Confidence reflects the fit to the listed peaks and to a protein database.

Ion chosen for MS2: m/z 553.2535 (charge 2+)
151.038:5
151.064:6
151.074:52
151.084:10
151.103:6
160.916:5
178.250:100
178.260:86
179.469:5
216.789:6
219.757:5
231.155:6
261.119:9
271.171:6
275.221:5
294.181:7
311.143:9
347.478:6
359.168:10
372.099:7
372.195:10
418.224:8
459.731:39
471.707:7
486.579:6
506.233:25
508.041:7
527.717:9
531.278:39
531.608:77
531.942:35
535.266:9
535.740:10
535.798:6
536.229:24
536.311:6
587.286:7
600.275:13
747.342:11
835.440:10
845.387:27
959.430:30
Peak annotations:
y2 +NQ: 261.119
y5 +PNQ: 600.275
y6 +F: 747.342
b3 +DSR: 359.168
b4 +F: 506.233
b7 +PNQ: 845.387
b8 +N: 959.430
b8-17(2+): 471.707
Best hit: DSRFPNQNQ - 98%
Modified residues: none | Molecular formula: C45H68N16O17 | Monoisotopic mass: 1104.4948 Da | Error: -2.2 ppm | Intensity explained: 17% | Bond coverage: 4 of 8 | Measured neutral mass: 1104.492 Da | Stretches of unproven order: D1-R3, P5-Q7

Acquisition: The sample under study is from Homo sapiens. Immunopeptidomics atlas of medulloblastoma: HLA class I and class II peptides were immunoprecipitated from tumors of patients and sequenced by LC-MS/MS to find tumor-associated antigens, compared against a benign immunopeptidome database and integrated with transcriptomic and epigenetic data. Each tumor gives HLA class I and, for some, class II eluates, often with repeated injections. The sample: material: brain tumor tissue; clinical group: medulloblastoma; extract: HLA class I immunoprecipitation (W6/32). No protease step here; the peptides were measured undigested. Setup: Orbitrap Fusion Lumos, CID.